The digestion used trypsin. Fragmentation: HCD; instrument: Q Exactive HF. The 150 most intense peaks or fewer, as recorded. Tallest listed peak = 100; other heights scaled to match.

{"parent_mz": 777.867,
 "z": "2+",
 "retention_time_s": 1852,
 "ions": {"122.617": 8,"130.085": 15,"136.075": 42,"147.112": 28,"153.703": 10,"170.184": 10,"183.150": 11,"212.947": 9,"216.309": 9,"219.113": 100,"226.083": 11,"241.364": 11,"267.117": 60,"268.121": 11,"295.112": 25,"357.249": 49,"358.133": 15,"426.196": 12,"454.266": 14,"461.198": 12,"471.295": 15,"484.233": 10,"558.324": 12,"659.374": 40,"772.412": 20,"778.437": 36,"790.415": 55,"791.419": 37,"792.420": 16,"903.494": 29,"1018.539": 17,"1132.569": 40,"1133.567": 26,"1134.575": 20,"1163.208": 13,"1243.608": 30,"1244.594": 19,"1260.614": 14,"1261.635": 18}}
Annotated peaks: 130.085: y_1-NH3 | 136.075: imm. Y | 147.112: y_1 | 267.117: a_2 | 268.121: a_2+i | 295.112: b_2 | 357.249: y_3 | 454.266: y_4-NH3 | 471.295: y_4 | 558.324: y_5 | 659.374: y_6 | 772.412: y_7-H2O | 790.415: y_7 | 791.419: y_7+i | 792.420: y_7+2i | 903.494: y_8 | 1018.539: y_9 | 1132.569: y_10 | 1133.567: y_10+i | 1134.575: y_10+2i | 1243.608: y_11-NH3 | 1260.614: y_11
Suggested sequence: YMQNDIMTSNPIK, very strong
Formula: C66H107N17O22S2
Theoretical neutral mass: 1553.7218 Da
Matched intensity: 66%
Backbone bonds with an ion: 10 of 12
Residues whose order the peaks leave open: Y1-M2, P11-I12